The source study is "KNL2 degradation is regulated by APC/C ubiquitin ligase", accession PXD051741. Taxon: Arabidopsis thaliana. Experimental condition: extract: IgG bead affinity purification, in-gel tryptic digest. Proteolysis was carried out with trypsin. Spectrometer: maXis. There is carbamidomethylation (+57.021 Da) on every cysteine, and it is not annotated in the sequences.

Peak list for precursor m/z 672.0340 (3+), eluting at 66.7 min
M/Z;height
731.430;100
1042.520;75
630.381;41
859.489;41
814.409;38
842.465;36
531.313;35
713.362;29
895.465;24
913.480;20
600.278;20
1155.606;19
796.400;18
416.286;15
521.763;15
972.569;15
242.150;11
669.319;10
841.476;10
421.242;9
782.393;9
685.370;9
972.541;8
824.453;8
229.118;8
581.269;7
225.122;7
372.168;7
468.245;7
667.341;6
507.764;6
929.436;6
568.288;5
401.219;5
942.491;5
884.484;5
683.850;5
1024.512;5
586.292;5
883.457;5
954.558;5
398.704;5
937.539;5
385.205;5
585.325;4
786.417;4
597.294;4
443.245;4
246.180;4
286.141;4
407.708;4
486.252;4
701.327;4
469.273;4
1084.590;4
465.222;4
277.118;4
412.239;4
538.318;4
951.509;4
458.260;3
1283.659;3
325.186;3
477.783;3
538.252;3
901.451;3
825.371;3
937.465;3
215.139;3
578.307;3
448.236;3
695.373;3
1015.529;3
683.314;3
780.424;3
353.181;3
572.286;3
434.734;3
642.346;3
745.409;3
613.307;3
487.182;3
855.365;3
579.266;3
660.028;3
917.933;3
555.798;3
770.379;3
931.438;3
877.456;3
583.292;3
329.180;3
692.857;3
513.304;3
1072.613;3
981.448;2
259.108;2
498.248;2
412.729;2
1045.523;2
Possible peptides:
* LDFSHITVELQTVDGLVK, 99%
Mods: none | Elemental formula: C91H148N22O29 | Theoretical neutral mass: 2013.0783 Da | Share of listed intensity explained: 75% | Backbone bonds with an ion: 12 of 17 | Order not fixed by the main ion series: L1-D2, F3-H5, G15-L16, V17-K18
Fragment matches: 215.139 (int. IT); 229.118 (b2); 242.150 (int. LQ); 246.180 (y2); 286.141 (int. DGL); 329.180 (int. QTV); 372.168 (int. FSH); 385.205 (int. VDGL); 398.704 (b7-H2O 2+); 407.708 (b7 2+); 416.286 (y4); 421.242 (y8-H2O 2+); 448.236 (b8-H2O 2+); 477.783 (y9-H2O 2+); 513.304 (y5-H2O); 521.763 (b9 2+); 531.313 (y5); 572.286 (a5); 578.307 (b10 2+); 600.278 (b5); 630.381 (y6); 683.850 (b12-H2O 2+); 685.370 (a6); 692.857 (b12 2+); 713.362 (b6); 731.430 (y7); 786.417 (a7); 796.400 (b7-H2O); 814.409 (b7); 841.476 (y8-H2O); 842.465 (y8-NH3); 859.489 (y8); 884.484 (y16-H2O 2+); 895.465 (b8-H2O); 913.480 (b8); 942.491 (y17-NH3 2+); 954.558 (y9-H2O); 972.569 (y9); 1024.512 (b9-H2O); 1042.520 (b9); 1084.590 (y10-NH3); 1155.606 (b10); 1283.659 (b11)